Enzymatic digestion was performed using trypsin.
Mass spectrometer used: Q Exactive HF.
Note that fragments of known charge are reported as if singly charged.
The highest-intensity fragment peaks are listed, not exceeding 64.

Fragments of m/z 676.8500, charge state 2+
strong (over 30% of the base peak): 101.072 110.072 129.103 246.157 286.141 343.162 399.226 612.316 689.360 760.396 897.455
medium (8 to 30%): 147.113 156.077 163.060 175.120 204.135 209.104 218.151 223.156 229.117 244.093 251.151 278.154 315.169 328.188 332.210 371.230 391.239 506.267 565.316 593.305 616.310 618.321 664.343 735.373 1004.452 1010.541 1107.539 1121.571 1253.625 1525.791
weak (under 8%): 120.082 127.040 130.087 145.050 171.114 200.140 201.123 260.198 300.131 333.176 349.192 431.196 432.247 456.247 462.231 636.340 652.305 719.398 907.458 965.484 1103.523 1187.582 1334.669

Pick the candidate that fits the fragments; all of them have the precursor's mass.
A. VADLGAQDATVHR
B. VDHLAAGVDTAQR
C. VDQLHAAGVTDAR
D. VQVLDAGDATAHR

Answer: C

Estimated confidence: 0.99
Peak labels:
mz,ion
101.07,immonium Q
110.07,immonium H
175.12,y1
201.12,internal-VT
209.10,internal-HA
223.16,internal-LH-CO
244.09,internal-DQ
246.16,y2
251.15,internal-LH
315.17,a3
343.16,b3
456.25,b4
462.23,y4
593.31,b5
618.32,y6
664.34,b6
689.36,y7
735.37,b7
760.40,y8
897.46,y9
1010.54,y10
1107.54,b11
1121.57,y11-NH3
1253.63,y12